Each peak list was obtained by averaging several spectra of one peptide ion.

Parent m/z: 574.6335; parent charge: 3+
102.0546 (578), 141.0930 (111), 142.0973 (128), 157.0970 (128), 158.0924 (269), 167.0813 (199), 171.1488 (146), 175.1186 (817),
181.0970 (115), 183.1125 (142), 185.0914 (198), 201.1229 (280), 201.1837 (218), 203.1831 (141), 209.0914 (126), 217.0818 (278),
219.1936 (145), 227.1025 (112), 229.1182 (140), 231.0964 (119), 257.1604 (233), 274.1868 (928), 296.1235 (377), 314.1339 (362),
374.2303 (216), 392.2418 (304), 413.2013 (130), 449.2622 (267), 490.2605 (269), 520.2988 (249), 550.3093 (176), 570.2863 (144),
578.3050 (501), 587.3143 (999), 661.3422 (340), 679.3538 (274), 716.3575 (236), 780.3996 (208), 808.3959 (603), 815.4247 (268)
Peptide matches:
  [+304.2054]-SGETEVVEPSEVR, probability 0.99
Share of listed intensity explained: 86%
From protein: Heat shock protein 90-5, chloroplastic (HSP90-5, Q9SIF2)
Position in protein: 760-772
What each peak is: 102.0546: imm. E; 157.0970: internal PS-CO; 158.0924: y1-NH3+; 167.0813: internal PS-H2O; 175.1186: y1+; 185.0914: internal PS; 201.1229: internal EV-CO; 209.0914: internal EP-H2O; 217.0818: internal SE; 227.1025: internal EP; 229.1182: internal EV; 231.0964: internal ET; 257.1604: y2-NH3+; 274.1868: y2+; 296.1235: internal EPS-H2O; 314.1339: internal EPS; 392.2418: b1+; 413.2013: internal VEPS; 449.2622: b2+; 490.2605: y4+; 550.3093: a3+; 570.2863: y5-NH3+; 578.3050: b3+; 587.3143: y5+; 661.3422: b4-H2O+; 679.3538: b4+; 716.3575: y6+; 780.3996: a5+; 808.3959: b5+; 815.4247: y7+

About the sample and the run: Species sampled: Arabidopsis thaliana. Ions fragmented via HCD.